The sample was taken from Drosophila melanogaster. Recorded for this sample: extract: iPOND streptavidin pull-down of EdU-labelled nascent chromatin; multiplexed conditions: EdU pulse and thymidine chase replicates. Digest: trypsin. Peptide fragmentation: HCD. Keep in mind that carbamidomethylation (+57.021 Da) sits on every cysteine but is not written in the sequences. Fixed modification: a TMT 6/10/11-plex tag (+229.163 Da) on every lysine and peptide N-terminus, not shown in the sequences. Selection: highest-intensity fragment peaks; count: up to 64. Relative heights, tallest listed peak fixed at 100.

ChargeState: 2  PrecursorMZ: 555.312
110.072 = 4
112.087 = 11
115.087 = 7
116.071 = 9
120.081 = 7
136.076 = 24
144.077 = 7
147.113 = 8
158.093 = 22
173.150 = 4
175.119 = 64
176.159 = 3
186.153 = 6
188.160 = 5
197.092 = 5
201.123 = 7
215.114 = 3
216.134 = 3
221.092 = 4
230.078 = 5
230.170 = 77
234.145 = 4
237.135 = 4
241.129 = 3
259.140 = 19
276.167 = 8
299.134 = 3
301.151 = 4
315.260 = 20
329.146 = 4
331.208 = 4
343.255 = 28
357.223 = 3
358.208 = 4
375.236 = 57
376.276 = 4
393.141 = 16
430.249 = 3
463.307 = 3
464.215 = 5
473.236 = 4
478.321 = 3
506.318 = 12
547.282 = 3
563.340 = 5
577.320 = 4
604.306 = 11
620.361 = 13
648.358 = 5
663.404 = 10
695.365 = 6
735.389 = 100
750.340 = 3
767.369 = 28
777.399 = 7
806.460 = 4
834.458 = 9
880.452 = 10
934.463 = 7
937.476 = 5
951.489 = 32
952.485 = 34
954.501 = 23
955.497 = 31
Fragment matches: {"y1": 175.119, "y2": 276.167, "y3": 375.236, "y5": 547.282, "y6": 604.306, "y7": 767.369, "b1": 343.255, "b2": 506.318, "b3": 563.340, "b4": 620.361, "b5": 735.389, "b6": 834.458, "y1-NH3": 158.093, "y2-NH3": 259.140, "y3-H2O": 357.223, "y3-NH3": 358.208, "y4-NH3": 473.236, "y7-NH3": 750.340, "a1": 315.260, "a2": 478.321, "a6": 806.460, "VT internal": 201.123, "YG internal": 221.092, "GGD internal": 230.078, "GGDV internal": 329.146, "YGGD internal": 393.141, "Imm-R-NH3": 112.087, "Imm-Y": 136.076, "tag ion": 230.170}
Top hit: LYGGDVTR (confidence 0.99)
Formula: C46[13C]4H81N12[15N]O15
Bond coverage: 7 of 7
Neutral mass: 1108.609 Da